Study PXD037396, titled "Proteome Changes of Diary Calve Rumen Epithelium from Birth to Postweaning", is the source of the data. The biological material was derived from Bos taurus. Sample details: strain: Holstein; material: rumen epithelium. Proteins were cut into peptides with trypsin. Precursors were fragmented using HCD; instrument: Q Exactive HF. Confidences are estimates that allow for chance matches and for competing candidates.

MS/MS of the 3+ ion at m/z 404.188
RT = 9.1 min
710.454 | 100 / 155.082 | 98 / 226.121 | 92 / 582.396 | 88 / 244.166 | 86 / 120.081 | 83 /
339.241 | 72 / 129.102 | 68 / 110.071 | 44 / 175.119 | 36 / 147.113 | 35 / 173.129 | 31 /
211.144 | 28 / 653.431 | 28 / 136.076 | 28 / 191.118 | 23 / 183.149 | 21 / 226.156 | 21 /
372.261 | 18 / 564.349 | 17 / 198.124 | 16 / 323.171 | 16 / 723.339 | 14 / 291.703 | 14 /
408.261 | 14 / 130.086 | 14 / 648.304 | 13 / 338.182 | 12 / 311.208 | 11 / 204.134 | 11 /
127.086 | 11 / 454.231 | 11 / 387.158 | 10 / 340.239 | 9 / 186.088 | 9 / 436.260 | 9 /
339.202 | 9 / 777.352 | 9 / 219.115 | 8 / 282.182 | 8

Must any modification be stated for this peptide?
Negative.

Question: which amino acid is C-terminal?
K (lysine).

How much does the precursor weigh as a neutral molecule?
1209.542 Da, where the mass equals 3 times (m/z − 1.00728).

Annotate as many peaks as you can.
y1 at 147.113 | y2 at 204.134 | y4 at 454.231 | y6 at 648.304 | y7 at 777.352 | b2 at 219.115 | y1-H2O at 129.102 | y1-NH3 at 130.086 | a2 at 191.118 | immonium H at 110.071 | immonium F at 120.081 | immonium Y at 136.076

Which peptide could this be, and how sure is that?
FANTEGHSYGK
Certainty: 99%